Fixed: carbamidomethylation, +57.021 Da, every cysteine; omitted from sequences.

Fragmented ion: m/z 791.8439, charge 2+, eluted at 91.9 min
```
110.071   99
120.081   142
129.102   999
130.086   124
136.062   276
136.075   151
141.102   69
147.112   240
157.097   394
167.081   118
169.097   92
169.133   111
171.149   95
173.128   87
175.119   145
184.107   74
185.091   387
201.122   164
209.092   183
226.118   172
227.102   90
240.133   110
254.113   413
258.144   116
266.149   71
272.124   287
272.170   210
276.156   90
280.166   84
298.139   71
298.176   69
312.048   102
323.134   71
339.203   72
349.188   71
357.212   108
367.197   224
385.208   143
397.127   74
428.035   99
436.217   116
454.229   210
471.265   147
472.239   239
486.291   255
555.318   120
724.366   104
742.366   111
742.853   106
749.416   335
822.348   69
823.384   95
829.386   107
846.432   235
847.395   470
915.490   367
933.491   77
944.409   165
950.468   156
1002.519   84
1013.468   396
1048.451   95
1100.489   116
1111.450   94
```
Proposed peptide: SPSLSPS(ph)PPS(ph)PIEK, 50%; SPSLSPS(ph)PPS(ph)PLEK, 50%
The sequence fits with Ile and with Leu.
Precursor neutral mass: 1581.673 Da
Peak labels for the leading candidate:
| m/z | ion |
|---|---|
| 129.10 | y1-H2O |
| 130.09 | y1-NH3 |
| 147.11 | y1 |
| 157.10 | a2 |
| 167.08 | b2-H2O |
| 173.13 | internal SL-CO |
| 185.09 | b2 |
| 201.12 | internal SL |
| 254.11 | b3-H2O |
| 258.14 | y2-H2O |
| 272.12 | b3 |
| 276.16 | y2 |
| 280.17 | internal PSL-H2O |
| 298.18 | internal PSL |
| 357.21 | a4 |
| 367.20 | b4-H2O |
| 385.21 | b4 |
| 454.23 | b5-H2O |
| 472.24 | b5 |
| 486.29 | y4 |
| 555.32 | y5-H3PO4 |
| 742.85 | precursor-H3PO4++ |
| 749.42 | y7-H3PO4 |
| 829.39 | y7-H2O |
| 847.40 | y7 |
| 1013.47 | y9-H3PO4 |
| 1111.45 | y9 |

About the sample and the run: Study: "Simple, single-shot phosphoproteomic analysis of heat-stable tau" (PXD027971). The study's record names Macaca mulatta and Rattus norvegicus. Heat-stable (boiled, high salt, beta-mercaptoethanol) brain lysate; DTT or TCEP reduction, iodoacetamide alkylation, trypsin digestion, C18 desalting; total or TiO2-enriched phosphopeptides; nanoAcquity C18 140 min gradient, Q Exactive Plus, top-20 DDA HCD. Recorded for this sample: material: dorsolateral prefrontal cortex; time: 28.6 years of age; age group: aged; extract: heat-stable fraction, TiO2 phosphopeptide enrichment. Protease for the digest: trypsin.